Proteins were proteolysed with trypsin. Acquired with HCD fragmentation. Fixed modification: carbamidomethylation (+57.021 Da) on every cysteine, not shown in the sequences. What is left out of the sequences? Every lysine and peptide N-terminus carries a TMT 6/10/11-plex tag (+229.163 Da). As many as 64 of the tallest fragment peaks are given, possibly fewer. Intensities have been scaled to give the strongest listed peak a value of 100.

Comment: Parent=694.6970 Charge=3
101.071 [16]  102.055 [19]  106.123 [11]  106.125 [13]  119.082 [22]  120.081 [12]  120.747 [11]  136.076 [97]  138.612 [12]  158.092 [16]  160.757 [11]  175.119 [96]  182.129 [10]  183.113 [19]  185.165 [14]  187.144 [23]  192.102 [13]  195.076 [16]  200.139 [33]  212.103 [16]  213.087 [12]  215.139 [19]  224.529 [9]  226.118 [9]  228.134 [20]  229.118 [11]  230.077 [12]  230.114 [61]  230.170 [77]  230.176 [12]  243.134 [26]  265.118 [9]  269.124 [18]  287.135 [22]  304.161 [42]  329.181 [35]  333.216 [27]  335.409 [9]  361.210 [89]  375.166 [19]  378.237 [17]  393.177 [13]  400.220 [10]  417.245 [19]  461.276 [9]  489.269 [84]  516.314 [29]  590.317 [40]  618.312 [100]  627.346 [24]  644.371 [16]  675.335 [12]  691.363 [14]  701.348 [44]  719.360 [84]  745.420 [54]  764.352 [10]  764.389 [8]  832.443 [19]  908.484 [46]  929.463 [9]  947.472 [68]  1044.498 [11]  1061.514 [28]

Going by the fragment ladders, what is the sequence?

In neutral form, the 3+ precursor at m/z 694.6970 has a mass of 2081.069 Da.

From the C-terminus, the y series, with water plus one proton (19.018) as its origin:
y1 175.119: +156.101 = R
y2 304.161: +129.042 = E
y3 417.245: +113.084 = L/I
y4 516.314: +99.069 = V
y5 644.371: +128.057 = Q
y6 745.420: +101.049 = T
y7 908.484: +163.064 = Y
Mass difference, last y ion to MH+: 1173.59 = an unread stretch

b series (read from the N-terminus; start 1.007, a proton):
b1 361.210: +360.203 = M with the terminal +229.16
b2 489.269: +128.059 = Q
b3 618.312: +129.043 = E
b4 719.360: +101.048 = T
b5 832.443: +113.083 = L/I
b6 947.472: +115.029 = D
b7 1061.514: +114.042 = N

Between the cleavages of b 1061.514 and y 908.484, by the precursor mass: 113.09 = L/I

The matched peptide is MQETLDNLYTQVIER, calculated mass 2081.067 Da. Note that the steps do not separate L from I.

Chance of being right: 99%
Explained peaks: 175.12 -> y1; 304.16 -> y2; 417.25 -> y3; 516.31 -> y4; 644.37 -> y5; 745.42 -> y6; 908.48 -> y7; 361.21 -> b1; 489.27 -> b2; 618.31 -> b3; 719.36 -> b4; 832.44 -> b5; 947.47 -> b6; 1061.51 -> b7; 158.09 -> y1-17; 287.14 -> y2-17; 400.22 -> y3-17; 627.35 -> y5-17; 701.35 -> b4-18; 929.46 -> b6-18; 333.22 -> a1; 461.28 -> a2; 590.32 -> a3; 691.36 -> a4; 187.14 -> internal-TL-28; 200.14 -> internal-NL-28; 212.10 -> internal-TQ-18; 215.14 -> internal-TL; 228.13 -> internal-NL; 229.12 -> internal-LD; 230.08 -> internal-DN; 230.11 -> internal-TQ; 243.13 -> internal-IE; 265.12 -> internal-YT; 329.18 -> internal-TQV; 375.17 -> internal-YTQ-18; 393.18 -> internal-YTQ; 101.07 -> immonium Q; 102.06 -> immonium E; 136.08 -> immonium Y; 230.17 -> tag ion